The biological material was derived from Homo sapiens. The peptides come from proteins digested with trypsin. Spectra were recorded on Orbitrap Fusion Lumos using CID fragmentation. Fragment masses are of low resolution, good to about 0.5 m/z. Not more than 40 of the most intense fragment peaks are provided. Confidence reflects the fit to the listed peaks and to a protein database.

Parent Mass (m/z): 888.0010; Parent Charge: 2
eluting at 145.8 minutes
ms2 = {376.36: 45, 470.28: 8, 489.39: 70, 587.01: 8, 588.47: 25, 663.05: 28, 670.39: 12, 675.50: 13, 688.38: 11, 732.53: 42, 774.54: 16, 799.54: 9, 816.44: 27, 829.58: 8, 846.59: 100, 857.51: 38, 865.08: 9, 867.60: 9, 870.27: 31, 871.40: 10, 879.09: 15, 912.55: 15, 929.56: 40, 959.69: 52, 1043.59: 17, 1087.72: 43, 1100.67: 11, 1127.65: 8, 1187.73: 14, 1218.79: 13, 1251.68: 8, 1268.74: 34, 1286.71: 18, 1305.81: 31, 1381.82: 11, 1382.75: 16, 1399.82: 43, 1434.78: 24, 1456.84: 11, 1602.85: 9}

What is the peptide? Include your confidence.
1) NLIESMQINGSVLK[TMT6plex] (prob. 0.99)

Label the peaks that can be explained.
376.36 y1+, 470.28 b4+, 489.39 y2+, 588.47 y3+, 670.39 b6-H2O+, 675.50 y4+, 688.38 b6+, 732.53 y5+, 774.54 y12++, 816.44 b7+, 829.58 y6-NH3+, 846.59 y6+, 879.09 prec-H2O++, 912.55 b8-NH3+, 929.56 b8+, 959.69 y7+, 1043.59 b9+, 1087.72 y8+, 1100.67 b10+, 1187.73 b11+, 1218.79 y9+, 1268.74 b12-H2O+, 1286.71 b12+, 1305.81 y10+, 1381.82 b13-H2O+, 1382.75 b13-NH3+, 1399.82 b13+, 1434.78 y11+

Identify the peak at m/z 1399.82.
The signal at m/z 1399.82 corresponds to b13+, namely the first 13 residues (NLIESMQINGSVL), charge 1+.

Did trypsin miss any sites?
Zero missed sites.

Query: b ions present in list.
b4, b6, b7, b8, b9, b10, b11, b12 and b13.